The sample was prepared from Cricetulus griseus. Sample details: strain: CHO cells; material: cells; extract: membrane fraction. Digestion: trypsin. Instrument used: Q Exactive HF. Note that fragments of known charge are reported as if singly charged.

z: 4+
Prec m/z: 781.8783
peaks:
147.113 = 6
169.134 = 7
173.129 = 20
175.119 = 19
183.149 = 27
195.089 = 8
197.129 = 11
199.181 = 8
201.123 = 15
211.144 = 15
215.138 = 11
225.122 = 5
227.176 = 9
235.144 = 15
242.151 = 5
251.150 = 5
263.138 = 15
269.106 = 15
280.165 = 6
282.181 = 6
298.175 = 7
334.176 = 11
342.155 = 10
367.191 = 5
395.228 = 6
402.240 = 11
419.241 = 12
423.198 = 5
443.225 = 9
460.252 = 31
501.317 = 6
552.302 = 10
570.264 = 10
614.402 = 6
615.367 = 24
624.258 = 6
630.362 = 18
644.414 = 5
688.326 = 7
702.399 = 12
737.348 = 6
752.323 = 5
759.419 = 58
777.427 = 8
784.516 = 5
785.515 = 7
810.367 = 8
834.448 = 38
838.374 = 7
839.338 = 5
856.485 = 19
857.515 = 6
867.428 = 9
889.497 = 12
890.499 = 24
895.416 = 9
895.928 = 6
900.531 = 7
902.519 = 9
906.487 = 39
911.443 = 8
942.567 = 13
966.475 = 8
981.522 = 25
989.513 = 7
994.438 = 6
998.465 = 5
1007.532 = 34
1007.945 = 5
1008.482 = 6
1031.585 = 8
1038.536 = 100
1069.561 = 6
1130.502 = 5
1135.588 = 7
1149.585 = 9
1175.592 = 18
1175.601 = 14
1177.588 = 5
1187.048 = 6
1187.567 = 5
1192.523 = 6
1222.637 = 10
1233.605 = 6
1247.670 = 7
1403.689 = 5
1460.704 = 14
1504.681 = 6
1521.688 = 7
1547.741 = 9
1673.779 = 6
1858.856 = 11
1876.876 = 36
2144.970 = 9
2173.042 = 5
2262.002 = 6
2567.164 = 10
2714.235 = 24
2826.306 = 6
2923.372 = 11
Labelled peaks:
mz,ion
175.119,y1 +R
460.252,y4 +PTS
630.362,y6 +GL
777.427,y7 +F
834.448,y8 +G
981.522,y9 +F
1038.536,y10 +G
1175.592,y11 +H
1403.689,y13 +PM
1460.704,y14 +G
1547.741,y15 +S
895.416,y18 2+ +GGQ
1876.876,y19 +S
2144.970,y21 +MH
1130.502,y22 2+ +D
1187.048,y23 2+ +L
2567.164,y25 +GH
2714.235,y26 +F
201.123,b2 +IS
298.175,b3 +P
443.225,y4-NH3
759.419,y7-H2O
1858.856,y19-H2O
998.465,y20-H2O 2+
280.165,b3-H2O
173.129,a2
183.149,int(PL-CO)
195.089,int(GH)
211.144,int(PL)
251.150,int(HL)
269.106,int(MH)
342.155,int(FGH)
423.198,int(GHLD)
Potential peptides:
#1 ISPLFGHLDMHSGGQSGPMHGFGFGLPTSR (confidence 99%)
Chemical formula: C139H206N40O39S2
Error: +1.1 ppm
Share of listed intensity explained: 49%
Bonds covered: 20 of 29
Measured neutral mass: 3123.484 Da